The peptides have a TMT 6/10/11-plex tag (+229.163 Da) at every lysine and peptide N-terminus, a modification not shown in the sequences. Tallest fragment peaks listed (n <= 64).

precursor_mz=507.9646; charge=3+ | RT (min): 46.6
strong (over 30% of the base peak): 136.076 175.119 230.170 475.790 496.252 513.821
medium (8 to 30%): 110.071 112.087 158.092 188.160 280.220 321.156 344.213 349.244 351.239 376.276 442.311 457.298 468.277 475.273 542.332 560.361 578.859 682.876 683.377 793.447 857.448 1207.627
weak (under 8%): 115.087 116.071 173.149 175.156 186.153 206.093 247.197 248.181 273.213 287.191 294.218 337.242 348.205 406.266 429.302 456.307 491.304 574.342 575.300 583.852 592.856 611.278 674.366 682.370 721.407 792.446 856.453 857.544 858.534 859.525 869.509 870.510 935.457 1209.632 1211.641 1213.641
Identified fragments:
112.087  Imm-R-NH3
136.076  Imm-Y
158.092  y1-NH3+
175.119  y1+
230.170  cleaved tag
294.218  b1++
321.156  y2-NH3+
351.239  b3++
456.307  b5++
496.252  y4+
513.821  b6++
542.332  b7++
583.852  b8-H2O++
592.856  b8++
611.278  y5+
935.457  y9+
Top hit: KGGPLDGTYR
Est. probability: 99%
Chemical formula: C62[13C]8H114N16[15N]2O19
Monoisotopic mass: 1520.8717 Da
Error: +0.2 ppm
Protein: Carbonic anhydrase 2 (CA2, P00918)
Location: 80-89
Neutral mass: 1520.872 Da
Order not shown by the fragments: P4-L5

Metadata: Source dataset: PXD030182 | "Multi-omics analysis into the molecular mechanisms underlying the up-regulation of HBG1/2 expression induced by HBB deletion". Sample source (organism): Homo sapiens. The sample: strain: HUDEP2; material: cells; mixed conditions: wild type and HBB knockout. Peptides were generated by digestion with trypsin. Which instrument and fragmentation? LTQ Orbitrap and HCD.